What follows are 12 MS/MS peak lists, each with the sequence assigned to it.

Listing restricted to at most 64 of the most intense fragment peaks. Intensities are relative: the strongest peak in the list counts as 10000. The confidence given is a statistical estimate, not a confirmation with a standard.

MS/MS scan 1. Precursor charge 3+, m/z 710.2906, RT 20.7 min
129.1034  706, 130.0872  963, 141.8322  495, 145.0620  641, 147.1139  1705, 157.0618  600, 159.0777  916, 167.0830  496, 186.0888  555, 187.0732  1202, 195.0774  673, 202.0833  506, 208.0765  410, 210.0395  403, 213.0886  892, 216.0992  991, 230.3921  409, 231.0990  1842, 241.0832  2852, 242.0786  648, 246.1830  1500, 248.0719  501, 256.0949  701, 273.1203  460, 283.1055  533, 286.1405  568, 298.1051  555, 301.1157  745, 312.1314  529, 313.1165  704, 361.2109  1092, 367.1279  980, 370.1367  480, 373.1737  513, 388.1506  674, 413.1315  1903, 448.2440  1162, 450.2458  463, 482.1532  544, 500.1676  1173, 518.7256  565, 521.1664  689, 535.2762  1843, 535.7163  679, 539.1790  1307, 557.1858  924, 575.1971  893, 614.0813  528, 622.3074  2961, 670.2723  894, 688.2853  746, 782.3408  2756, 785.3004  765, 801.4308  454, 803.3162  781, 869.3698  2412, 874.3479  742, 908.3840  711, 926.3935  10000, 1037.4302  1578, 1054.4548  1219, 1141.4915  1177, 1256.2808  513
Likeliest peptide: EEGDSGIDANSQGSC(cam)SSSDVK (0.99)
Identified fragments: y(1)-H2O at 129.10, y(1)-NH3 at 130.09, internal SG at 145.06, y(1) at 147.11, internal EG-CO at 159.08, internal AN at 186.09, internal EG at 187.07, internal NS at 202.08, internal SQ at 216.10, a(2) at 231.10, b(2)-H2O at 241.08, y(2) at 246.18, internal SC(cam) at 248.07, internal ANS at 273.12, internal GID at 286.14, b(3)-H2O at 298.11, internal DAN at 301.12, y(3) at 361.21, internal DSGI at 373.17, internal DANS at 388.15, b(4)-H2O at 413.13, y(4) at 448.24, b(5)-H2O at 500.17, y(10)-H2O++ at 518.73, y(5) at 535.28, b(6)-H2O at 557.19, b(6) at 575.20, y(6) at 622.31, b(7)-H2O at 670.27, b(7) at 688.29, y(7) at 782.34, b(8)-H2O at 785.30, b(8) at 803.32, y(8) at 869.37, b(9) at 874.35, y(9)-H2O at 908.38, y(9) at 926.39, y(10)-NH3 at 1037.43, y(10) at 1054.45, y(11) at 1141.49

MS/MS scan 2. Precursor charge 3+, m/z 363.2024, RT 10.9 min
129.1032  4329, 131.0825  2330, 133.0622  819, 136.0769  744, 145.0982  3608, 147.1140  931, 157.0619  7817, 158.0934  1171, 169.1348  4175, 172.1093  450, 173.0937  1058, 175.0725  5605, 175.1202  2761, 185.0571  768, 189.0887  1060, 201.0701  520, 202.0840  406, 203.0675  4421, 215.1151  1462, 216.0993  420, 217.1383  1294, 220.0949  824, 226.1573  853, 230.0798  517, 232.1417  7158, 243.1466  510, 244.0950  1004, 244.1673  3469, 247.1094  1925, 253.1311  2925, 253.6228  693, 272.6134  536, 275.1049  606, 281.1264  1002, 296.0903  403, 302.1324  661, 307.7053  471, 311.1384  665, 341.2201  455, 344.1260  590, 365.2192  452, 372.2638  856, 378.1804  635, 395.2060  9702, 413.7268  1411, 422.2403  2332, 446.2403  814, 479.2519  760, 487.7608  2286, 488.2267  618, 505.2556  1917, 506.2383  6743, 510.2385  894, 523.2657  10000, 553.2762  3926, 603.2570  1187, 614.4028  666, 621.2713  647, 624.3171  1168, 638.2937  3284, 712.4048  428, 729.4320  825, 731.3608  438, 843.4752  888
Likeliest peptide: LMNDNKKPK (0.90)
Identified fragments: y(1)-H2O at 129.10, y(1) at 147.11, a(2) at 217.14, y(2)-H2O at 226.16, y(2) at 244.17, y(5)++ at 307.71, y(6)++ at 365.22, y(3) at 372.26, y(7)-NH3++ at 413.73, y(7)++ at 422.24, y(8)-NH3++ at 479.25, y(8)++ at 487.76, y(5) at 614.40, y(6)-NH3 at 712.40, y(6) at 729.43, y(7) at 843.48

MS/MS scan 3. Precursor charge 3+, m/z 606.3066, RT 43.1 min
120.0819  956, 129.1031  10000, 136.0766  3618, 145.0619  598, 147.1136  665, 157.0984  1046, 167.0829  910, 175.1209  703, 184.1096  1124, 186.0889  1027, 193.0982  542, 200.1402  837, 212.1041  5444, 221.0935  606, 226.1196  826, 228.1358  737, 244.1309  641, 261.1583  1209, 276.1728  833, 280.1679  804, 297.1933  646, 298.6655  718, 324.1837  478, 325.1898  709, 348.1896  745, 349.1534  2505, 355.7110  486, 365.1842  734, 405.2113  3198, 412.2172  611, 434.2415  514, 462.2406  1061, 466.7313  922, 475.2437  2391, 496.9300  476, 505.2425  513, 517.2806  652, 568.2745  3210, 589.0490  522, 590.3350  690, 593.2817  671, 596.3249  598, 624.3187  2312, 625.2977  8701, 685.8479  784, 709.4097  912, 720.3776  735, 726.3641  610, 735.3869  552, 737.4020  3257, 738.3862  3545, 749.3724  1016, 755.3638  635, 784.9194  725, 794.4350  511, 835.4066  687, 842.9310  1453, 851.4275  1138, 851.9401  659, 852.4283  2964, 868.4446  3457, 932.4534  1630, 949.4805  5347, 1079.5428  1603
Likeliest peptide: FKGQYLMPNIGYGSNK (0.99)
Identified fragments: Imm-F at 120.08, y(1)-H2O at 129.10, Imm-Y at 136.08, internal GS at 145.06, y(1) at 147.11, internal PN-CO at 184.11, internal GQ at 186.09, internal GY-CO at 193.10, internal NI-CO at 200.14, internal PN at 212.10, internal GY at 221.09, internal NI at 228.14, y(2)-NH3 at 244.13, y(2) at 261.16, b(2) at 276.17, internal PNI at 325.19, y(3) at 348.19, internal GQY at 349.15, y(4) at 405.21, internal GQYL at 462.24, y(9)-NH3++ at 466.73, y(9)++ at 475.24, y(5) at 568.27, a(5) at 596.32, b(5) at 624.32, y(6) at 625.30, a(6) at 709.41, b(6)-NH3 at 720.38, b(13)-H2O++ at 726.36, b(6) at 737.40, y(7) at 738.39, y(8)-NH3 at 835.41, y(8) at 852.43, b(7) at 868.44, y(9)-NH3 at 932.45, y(9) at 949.48, b(9) at 1079.54

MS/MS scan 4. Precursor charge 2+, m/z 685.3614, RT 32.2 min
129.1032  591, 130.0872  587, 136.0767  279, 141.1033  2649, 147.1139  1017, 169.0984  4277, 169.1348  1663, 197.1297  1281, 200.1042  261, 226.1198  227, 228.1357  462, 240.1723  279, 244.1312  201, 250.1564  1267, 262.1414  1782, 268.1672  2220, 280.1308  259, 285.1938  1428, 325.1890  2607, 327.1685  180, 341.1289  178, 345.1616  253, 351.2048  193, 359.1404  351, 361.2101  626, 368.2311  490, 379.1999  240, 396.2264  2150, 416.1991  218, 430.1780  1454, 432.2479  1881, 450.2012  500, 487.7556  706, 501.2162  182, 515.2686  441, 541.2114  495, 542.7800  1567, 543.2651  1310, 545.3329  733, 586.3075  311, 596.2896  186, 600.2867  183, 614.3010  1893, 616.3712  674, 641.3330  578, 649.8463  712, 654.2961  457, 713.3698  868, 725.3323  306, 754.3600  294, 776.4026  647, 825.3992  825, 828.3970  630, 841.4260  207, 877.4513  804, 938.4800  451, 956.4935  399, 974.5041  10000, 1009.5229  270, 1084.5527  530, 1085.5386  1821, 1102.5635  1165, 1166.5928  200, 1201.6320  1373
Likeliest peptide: APVQPTC(cam)AIAVDK (0.99)
Identified fragments: y(1)-H2O at 129.10, y(1)-NH3 at 130.09, a(2) at 141.10, y(1) at 147.11, b(2) at 169.10, internal PV-CO at 169.13, internal PV at 197.13, internal QP at 226.12, internal VQ at 228.14, a(3) at 240.17, y(2)-H2O at 244.13, b(3)-H2O at 250.16, y(2) at 262.14, b(3) at 268.17, internal PVQ at 325.19, internal QPT at 327.17, internal PTC(cam)-H2O at 341.13, internal C(cam)AI at 345.16, internal PTC(cam) at 359.14, y(3) at 361.21, a(4) at 368.23, b(4)-NH3 at 379.20, b(4) at 396.23, internal C(cam)AIA at 416.20, internal PTC(cam)A at 430.18, y(4) at 432.25, y(9)++ at 487.76, y(10)-H2O++ at 542.78, internal PTC(cam)AI at 543.27, y(5) at 545.33, internal PTC(cam)AIA at 614.30, y(6) at 616.37, y(12)-NH3++ at 641.33, y(12)++ at 649.85, b(7) at 754.36, y(7) at 776.40, b(8) at 825.40, y(8) at 877.45, b(9) at 938.48, y(9)-H2O at 956.49, y(9) at 974.50, b(10) at 1009.52, y(10)-H2O at 1084.55, y(10)-NH3 at 1085.54, y(10) at 1102.56, y(11) at 1201.63

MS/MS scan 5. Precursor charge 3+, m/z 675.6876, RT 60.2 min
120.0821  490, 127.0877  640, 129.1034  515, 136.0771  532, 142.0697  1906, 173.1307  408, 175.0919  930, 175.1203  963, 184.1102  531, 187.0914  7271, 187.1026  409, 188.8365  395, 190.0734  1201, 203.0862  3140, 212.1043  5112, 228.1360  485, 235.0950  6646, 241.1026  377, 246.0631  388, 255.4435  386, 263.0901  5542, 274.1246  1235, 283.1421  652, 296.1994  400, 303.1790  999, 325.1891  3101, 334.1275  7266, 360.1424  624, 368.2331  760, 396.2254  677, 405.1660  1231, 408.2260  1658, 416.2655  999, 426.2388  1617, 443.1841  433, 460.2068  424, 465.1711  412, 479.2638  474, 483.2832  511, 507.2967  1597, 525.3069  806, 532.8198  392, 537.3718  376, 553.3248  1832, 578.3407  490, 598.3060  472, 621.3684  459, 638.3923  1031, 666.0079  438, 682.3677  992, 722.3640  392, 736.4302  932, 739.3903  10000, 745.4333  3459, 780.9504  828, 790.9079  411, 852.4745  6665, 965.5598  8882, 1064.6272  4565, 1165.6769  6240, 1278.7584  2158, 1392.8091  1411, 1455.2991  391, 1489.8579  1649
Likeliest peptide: MMAMAPNLTVLIGEHIGAR (0.99)
Identified fragments: internal MA-CO at 175.09, y(1) at 175.12, internal PN-CO at 184.11, internal MA at 203.09, internal PN at 212.10, internal NL at 228.14, a(2) at 235.10, b(2) at 263.09, internal AMA at 274.12, internal APN at 283.14, y(3) at 303.18, internal PNL at 325.19, b(3) at 334.13, internal APNL at 396.23, internal MAMA at 405.17, y(4) at 416.27, internal PNLT at 426.24, b(4) at 465.17, y(9)++ at 483.28, internal PNLTV at 525.31, y(10)++ at 532.82, y(5) at 553.32, internal PNLTVL at 638.39, y(6) at 682.37, y(7)-NH3 at 722.36, y(14)-H2O++ at 736.43, y(7) at 739.39, y(14)++ at 745.43, y(15)++ at 780.95, y(8) at 852.47, y(9) at 965.56, y(10) at 1064.63, y(11) at 1165.68, y(12) at 1278.76, y(13) at 1392.81, y(14) at 1489.86

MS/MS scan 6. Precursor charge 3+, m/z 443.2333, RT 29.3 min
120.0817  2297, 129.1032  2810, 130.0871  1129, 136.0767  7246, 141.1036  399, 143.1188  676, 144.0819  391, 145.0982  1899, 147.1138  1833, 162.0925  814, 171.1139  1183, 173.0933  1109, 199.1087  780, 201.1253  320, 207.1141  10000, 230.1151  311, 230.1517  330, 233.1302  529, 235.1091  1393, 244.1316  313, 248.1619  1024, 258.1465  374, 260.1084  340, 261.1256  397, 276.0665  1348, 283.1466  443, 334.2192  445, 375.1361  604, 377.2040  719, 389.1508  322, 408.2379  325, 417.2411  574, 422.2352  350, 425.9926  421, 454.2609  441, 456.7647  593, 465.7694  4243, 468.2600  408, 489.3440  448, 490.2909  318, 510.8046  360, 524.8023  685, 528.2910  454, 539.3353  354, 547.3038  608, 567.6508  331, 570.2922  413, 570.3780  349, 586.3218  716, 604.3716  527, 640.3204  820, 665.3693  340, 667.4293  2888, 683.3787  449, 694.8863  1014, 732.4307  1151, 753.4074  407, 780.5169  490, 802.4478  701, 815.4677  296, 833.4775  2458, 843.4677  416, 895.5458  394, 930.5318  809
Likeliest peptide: SFYPTQDKITK (0.99)
Identified fragments: Imm-F at 120.08, y(1)-H2O at 129.10, y(1)-NH3 at 130.09, Imm-Y at 136.08, y(1) at 147.11, internal PT-CO at 171.11, internal PT at 199.11, a(2) at 207.11, internal TQ at 230.12, y(2)-H2O at 230.15, internal YP-CO at 233.13, b(2) at 235.11, internal DK at 244.13, y(2) at 248.16, internal YP at 261.13, y(7)-H2O++ at 408.24, y(7)++ at 417.24, y(8)-H2O++ at 456.76, y(8)++ at 465.77, y(4) at 489.34, y(9)++ at 547.30, internal PTQDK at 570.29, y(5) at 604.37, internal PTQDKI at 683.38, y(6) at 732.43, y(7)-H2O at 815.47, y(7) at 833.48, y(8) at 930.53

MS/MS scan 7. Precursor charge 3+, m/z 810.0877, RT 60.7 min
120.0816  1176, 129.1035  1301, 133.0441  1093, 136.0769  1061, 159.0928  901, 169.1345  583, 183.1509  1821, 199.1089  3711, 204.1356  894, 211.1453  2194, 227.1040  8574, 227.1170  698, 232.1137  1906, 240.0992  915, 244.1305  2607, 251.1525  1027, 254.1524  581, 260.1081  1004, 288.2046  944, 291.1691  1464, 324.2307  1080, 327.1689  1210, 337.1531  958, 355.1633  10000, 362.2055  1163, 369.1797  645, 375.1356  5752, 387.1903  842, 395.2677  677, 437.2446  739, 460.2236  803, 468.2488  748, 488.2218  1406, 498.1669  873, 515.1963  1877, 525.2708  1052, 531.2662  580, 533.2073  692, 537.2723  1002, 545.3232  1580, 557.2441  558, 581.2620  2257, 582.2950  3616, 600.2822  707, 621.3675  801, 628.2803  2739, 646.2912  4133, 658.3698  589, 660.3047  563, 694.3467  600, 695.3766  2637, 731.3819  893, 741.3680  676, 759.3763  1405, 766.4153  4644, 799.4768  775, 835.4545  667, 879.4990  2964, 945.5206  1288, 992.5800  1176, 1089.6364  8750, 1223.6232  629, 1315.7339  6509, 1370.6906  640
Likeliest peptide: C(cam)VDISAIPEQPEPLLALGYASGK (0.99)
Identified fragments: y(1)-H2O at 129.10, a(1) at 133.04, Imm-Y at 136.08, internal IP-CO at 183.15, internal PE-CO at 199.11, y(2) at 204.14, internal IP at 211.15, internal PE at 227.10, a(2) at 232.11, b(2) at 260.11, y(3) at 291.17, internal PLL at 324.23, internal PEQ-H2O at 337.15, internal PEQ at 355.16, y(4) at 362.21, b(3) at 375.14, internal DISA at 387.19, internal PLLA at 395.27, internal PEPL at 437.24, a(4) at 460.22, internal IPEQ at 468.25, b(4) at 488.22, y(5) at 525.27, y(11)++ at 545.32, b(5)-H2O at 557.24, internal PEQPE at 581.26, y(6) at 582.30, internal PEPLLA at 621.37, b(6)-H2O at 628.28, b(6) at 646.29, y(13)++ at 658.37, y(7) at 695.38, a(7) at 731.38, b(7)-H2O at 741.37, b(7) at 759.38, y(8) at 766.42, y(16)++ at 835.45, y(9) at 879.50, y(10) at 992.58, y(11) at 1089.64, y(13) at 1315.73

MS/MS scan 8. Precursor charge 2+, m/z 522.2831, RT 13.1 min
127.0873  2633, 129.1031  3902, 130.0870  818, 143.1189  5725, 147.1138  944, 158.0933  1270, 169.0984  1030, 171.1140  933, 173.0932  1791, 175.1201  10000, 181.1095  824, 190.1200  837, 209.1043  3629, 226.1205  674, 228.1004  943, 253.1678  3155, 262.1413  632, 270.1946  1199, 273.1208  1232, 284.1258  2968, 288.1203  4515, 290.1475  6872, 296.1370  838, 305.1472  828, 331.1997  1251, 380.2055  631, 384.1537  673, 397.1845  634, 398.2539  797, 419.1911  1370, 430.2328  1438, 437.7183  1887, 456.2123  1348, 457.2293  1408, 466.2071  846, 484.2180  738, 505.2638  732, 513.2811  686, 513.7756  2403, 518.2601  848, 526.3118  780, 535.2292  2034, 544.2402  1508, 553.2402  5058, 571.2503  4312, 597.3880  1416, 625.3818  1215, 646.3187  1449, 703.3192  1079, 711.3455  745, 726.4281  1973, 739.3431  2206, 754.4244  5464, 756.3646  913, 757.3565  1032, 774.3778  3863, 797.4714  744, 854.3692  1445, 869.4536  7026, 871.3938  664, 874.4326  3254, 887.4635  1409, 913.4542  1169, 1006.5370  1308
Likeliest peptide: LRQQVEDR (0.99)
Identified fragments: y(1)-NH3 at 158.09, y(1) at 175.12, b(2)-NH3 at 253.17, b(2) at 270.19, y(2)-NH3 at 273.12, y(2) at 290.15, b(3) at 398.25, y(3) at 419.19, y(7)-NH3++ at 457.23, parent-H2O++ at 513.28, parent-NH3++ at 513.78, y(4) at 518.26, b(4) at 526.31, a(5) at 597.39, b(5) at 625.38, y(5) at 646.32, a(6) at 726.43, b(6) at 754.42, y(6)-H2O at 756.36, y(6)-NH3 at 757.36, y(6) at 774.38, b(7) at 869.45, y(7)-NH3 at 913.45

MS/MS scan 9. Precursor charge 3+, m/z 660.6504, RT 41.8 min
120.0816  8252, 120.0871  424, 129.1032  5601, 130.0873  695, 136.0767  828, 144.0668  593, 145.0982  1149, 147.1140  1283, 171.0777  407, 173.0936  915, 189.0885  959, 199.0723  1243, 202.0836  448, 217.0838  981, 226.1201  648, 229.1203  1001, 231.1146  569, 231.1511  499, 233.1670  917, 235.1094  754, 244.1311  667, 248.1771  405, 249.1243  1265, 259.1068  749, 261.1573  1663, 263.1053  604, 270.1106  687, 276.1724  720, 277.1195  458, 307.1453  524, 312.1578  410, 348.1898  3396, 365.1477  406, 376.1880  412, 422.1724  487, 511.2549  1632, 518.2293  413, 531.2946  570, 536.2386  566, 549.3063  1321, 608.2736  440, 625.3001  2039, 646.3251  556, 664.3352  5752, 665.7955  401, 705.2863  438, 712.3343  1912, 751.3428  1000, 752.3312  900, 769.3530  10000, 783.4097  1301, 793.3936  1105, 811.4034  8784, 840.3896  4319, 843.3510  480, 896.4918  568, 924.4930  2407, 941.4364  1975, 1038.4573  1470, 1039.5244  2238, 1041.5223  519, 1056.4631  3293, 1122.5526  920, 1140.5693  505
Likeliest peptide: KFSSVDFIDTAGSNYSNK (0.99)
Identified fragments: Imm-F at 120.08, y(1)-H2O at 129.10, y(1)-NH3 at 130.09, Imm-Y at 136.08, internal TA-CO at 145.10, y(1) at 147.11, internal TA at 173.09, internal DT-CO at 189.09, internal DT-H2O at 199.07, internal SN at 202.08, internal DT at 217.08, internal ID at 229.12, internal FS at 235.11, y(2)-NH3 at 244.13, a(2) at 248.18, internal GSN at 259.11, y(2) at 261.16, internal DF at 263.11, b(2) at 276.17, y(3) at 348.19, internal SNY at 365.15, internal DFI at 376.19, internal GSNY at 422.17, y(4) at 511.25, b(5)-H2O at 531.29, b(5) at 549.31, y(5)-NH3 at 608.27, y(5) at 625.30, b(6)-H2O at 646.33, b(6) at 664.34, y(6) at 712.33, y(7)-H2O at 751.34, y(7)-NH3 at 752.33, y(7) at 769.35, a(7) at 783.41, b(7)-H2O at 793.39, b(7) at 811.40, y(8) at 840.39, a(8) at 896.49, b(8) at 924.49, y(9) at 941.44, y(10)-H2O at 1038.46, b(9) at 1039.52, y(10) at 1056.46, b(10)-H2O at 1122.55, b(10) at 1140.57

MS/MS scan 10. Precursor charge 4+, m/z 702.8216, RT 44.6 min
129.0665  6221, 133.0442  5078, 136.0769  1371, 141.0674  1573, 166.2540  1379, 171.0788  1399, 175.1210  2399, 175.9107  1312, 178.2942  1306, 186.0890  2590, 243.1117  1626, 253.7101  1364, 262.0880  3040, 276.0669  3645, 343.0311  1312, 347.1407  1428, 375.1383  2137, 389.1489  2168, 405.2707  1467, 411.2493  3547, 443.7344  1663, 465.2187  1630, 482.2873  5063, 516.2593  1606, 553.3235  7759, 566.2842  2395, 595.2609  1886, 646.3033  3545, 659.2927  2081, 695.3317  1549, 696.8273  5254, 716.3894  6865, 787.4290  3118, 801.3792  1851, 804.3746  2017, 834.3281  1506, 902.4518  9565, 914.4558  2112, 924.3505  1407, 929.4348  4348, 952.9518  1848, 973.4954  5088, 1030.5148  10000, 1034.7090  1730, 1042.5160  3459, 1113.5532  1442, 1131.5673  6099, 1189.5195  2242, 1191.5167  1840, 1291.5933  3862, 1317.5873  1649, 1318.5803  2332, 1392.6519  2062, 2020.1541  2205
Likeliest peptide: GAGGGALRC(cam)ELC(cam)DVTC(cam)TGADAYAAHVR (0.99)
Identified fragments: b(2) at 129.07, Imm-C(cam) at 133.04, Imm-Y at 136.08, y(1) at 175.12, b(3) at 186.09, b(4) at 243.11, internal TC(cam) at 262.09, internal C(cam)D at 276.07, internal C(cam)DV at 375.14, internal LC(cam)D at 389.15, y(3) at 411.25, b(10)++ at 465.22, y(4) at 482.29, y(5) at 553.32, y(11)++ at 566.28, y(12)++ at 646.30, b(13)++ at 659.29, y(13)++ at 696.83, y(6) at 716.39, y(7) at 787.43, y(8) at 902.45, b(10) at 929.43, y(9) at 973.50, y(10) at 1030.51, b(11) at 1042.52, y(11)-H2O at 1113.55, y(11) at 1131.57, y(12) at 1291.59, b(13) at 1317.59, b(13) M+1 at 1318.58, y(13) at 1392.65

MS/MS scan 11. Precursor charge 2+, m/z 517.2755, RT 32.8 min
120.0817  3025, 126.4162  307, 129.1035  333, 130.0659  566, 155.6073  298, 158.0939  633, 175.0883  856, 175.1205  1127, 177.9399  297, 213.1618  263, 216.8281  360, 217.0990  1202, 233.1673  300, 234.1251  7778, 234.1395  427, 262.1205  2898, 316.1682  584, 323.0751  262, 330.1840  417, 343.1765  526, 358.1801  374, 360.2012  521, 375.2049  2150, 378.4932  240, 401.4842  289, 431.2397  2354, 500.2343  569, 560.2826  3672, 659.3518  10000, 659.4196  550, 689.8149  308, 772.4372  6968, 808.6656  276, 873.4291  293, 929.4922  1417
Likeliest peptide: NFIVEANAR (0.99)
Identified fragments: Imm-F at 120.08, y(1)-NH3 at 158.09, y(1) at 175.12, internal IV at 213.16, a(2) at 234.13, b(2) at 262.12, y(3)-NH3 at 343.18, b(3)-NH3 at 358.18, y(3) at 360.20, b(3) at 375.20, y(4) at 431.24, y(5) at 560.28, y(6) at 659.35, y(7) at 772.44

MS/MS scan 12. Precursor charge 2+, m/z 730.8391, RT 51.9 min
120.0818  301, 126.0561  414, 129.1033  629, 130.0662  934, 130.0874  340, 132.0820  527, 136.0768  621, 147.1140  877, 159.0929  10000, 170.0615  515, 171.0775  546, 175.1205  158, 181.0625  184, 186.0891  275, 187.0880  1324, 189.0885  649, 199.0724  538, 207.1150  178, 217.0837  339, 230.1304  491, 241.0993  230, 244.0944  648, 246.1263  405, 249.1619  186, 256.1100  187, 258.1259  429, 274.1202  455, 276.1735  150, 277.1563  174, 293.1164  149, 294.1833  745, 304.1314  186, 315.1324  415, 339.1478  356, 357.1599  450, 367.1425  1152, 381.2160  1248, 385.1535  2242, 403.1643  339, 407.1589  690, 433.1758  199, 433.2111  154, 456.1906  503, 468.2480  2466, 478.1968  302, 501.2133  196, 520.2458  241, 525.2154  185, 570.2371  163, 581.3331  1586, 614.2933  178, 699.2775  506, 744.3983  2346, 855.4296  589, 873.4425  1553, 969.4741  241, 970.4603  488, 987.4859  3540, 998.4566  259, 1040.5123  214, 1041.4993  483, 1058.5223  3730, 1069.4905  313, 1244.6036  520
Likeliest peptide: ESWANEYLSSFK (0.99)
Identified fragments: Imm-F at 120.08, y(1)-H2O at 129.10, y(1)-NH3 at 130.09, Imm-Y at 136.08, y(1) at 147.11, Imm-W at 159.09, internal AN at 186.09, a(2) at 189.09, b(2)-H2O at 199.07, b(2) at 217.08, internal WA-CO at 230.13, internal NE at 244.09, internal SW-CO at 246.13, internal SW-H2O at 256.11, internal WA at 258.13, internal SW at 274.12, y(2)-H2O at 276.17, y(2)-NH3 at 277.16, internal EY at 293.12, y(2) at 294.18, internal ANE at 315.13, y(3) at 381.22, b(3)-H2O at 385.15, b(3) at 403.16, internal NEY at 407.16, b(4)-H2O at 456.19, y(4) at 468.25, internal ANEY at 478.20, internal WANE at 501.21, internal NEYL at 520.25, b(5)-H2O at 570.24, y(5) at 581.33, y(10)-NH3++ at 614.29, b(6)-H2O at 699.28, y(6) at 744.40, y(7)-H2O at 855.43, y(7) at 873.44, y(8)-H2O at 969.47, y(8)-NH3 at 970.46, y(8) at 987.49, y(9)-H2O at 1040.51, y(9)-NH3 at 1041.50, y(9) at 1058.52, y(10) at 1244.60

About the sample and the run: Species: Trichoplusia ni. Complexes overexpressed in High Five cells, purified by HisTrap and size-exclusion chromatography; in-solution urea denaturation, DTT/IAA, digestion with trypsin, LysC or AspN (semi-specific N-terminal search); Orbitrap Exploris 480. Sample details: strain: High Five cells; material: purified recombinant human UBR4/KCMF1/CALM1 complex with copurified insect proteins; extract: HisTrap affinity and size-exclusion purification. Cleavage enzyme: trypsin. Fragmentation by HCD; spectra measured on Orbitrap Exploris 480.